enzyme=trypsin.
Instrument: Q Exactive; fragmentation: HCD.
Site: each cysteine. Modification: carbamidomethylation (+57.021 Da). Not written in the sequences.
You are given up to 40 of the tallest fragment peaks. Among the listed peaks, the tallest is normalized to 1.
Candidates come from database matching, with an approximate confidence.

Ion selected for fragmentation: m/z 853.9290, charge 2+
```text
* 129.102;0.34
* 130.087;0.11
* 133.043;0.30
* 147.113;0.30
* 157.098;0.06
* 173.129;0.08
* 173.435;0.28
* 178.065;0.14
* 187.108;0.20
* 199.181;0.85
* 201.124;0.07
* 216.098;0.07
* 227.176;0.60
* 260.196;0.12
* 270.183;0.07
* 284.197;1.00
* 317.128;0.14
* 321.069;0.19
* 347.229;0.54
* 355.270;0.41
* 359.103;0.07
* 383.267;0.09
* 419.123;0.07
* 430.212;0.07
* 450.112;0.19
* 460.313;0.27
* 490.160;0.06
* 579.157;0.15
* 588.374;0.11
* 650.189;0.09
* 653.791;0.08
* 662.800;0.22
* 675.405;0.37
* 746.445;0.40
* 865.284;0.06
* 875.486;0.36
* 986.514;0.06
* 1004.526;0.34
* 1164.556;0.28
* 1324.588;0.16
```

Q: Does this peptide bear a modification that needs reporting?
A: None.

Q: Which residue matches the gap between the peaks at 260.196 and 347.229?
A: Between the peaks lies a gap of 87.033, matching serine (S), for which the residue mass is 87.032.

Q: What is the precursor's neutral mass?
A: M = (m/z − 1.00728) × 2 = 1705.843 Da.

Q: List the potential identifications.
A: LLGVCCEEASQISIK
How sure: 99%
Runners-up: none

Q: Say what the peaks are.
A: b3 284.197; a2 199.181; b2 227.176; y3 347.229; a4 355.270; y7 746.445; y6 675.405; y8 875.486; y9 1004.526; y1-H2O 129.102; imm C(cam) 133.043; y1 147.113; y10 1164.556; y4 460.313; y11^2+ 662.800; internal CCE 450.112; internal CC 321.069; y11 1324.588; internal CCEE 579.157; internal GVC 317.128; y2 260.196; y1-NH3 130.087; y5 588.374; b4 383.267; y11-H2O^2+ 653.791; internal IS-CO 173.129; internal LGV 270.183; internal CEE 419.123; internal LGVC 430.212; internal IS 201.124; internal SQ 216.098; y9-H2O 986.514; internal GV 157.098; internal CEEA 490.160

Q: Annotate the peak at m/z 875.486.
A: The identity of the m/z 875.486 peak is y8: the last 8 residues (EASQISIK), charge 1+.

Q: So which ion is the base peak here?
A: m/z 284.197 is assigned as b3, that is, the first 3 residues (LLG), charge 1+.